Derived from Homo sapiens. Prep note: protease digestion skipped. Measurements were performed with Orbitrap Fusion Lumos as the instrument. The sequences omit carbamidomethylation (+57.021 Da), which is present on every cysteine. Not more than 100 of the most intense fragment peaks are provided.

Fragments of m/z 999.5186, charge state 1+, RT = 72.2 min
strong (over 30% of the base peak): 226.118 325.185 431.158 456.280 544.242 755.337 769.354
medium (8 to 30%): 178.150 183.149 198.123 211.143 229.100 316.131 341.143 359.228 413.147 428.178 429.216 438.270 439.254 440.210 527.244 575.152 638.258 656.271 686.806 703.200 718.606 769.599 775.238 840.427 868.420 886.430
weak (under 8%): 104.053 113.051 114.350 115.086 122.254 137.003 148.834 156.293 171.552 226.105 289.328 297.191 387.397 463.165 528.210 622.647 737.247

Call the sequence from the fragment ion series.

Precursor (1+) at m/z 999.5186: neutral mass 998.511 Da.

From a start of water plus a proton (19.018), the y ions read from the C-terminal end:
y ion 359.228: +340.210 = unidentified residues
y ion 456.280: +97.052 = P
y ion 886.430: +430.150 = unidentified residues
From the last y ion to the whole peptide (MH+): 113.09 = L/I

b ladder from the N-terminus, baseline proton = 1.007:
b2 211.143: +210.136 = possibly L/I + P
b4 429.216: +218.073 = possibly A + M(+15.99), or M + S
b5 544.242: +115.026 = D
b7 769.354: +225.112 = possibly P + Q
b8 868.420: +99.066 = V
Whole peptide (MH+, less water) minus the last b ion: 113.09 = L/I

Joining the ladders at b 211.143 and y 886.430: 97.05 = P
Joining the ladders at b 769.354 and y 359.228: 128.06 = Q

Putting the steps together: LP<gap 218.073>DPQVL. This is not a full sequence. Each L may be isoleucine.

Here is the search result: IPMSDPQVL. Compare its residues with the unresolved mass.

MS accounts for the 218.073 gap (calc. 218.073).
Peptide mass: 998.511 Da (calculated).

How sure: confident
Ions assigned:
359.23: y3
456.28: y4
886.43: y8
211.14: b2
429.22: b4
544.24: b5
769.35: b7
868.42: b8
438.27: y4-H2O
439.25: y4-NH3
183.15: a2
840.43: a8
316.13: int. PMS
325.19: int. PQV
341.14: int. DPQ
428.18: int. SDPQ
431.16: int. PMSD
440.21: int. DPQV
528.21: int. PMSDP
656.27: int. PMSDPQ
104.05: imm(M)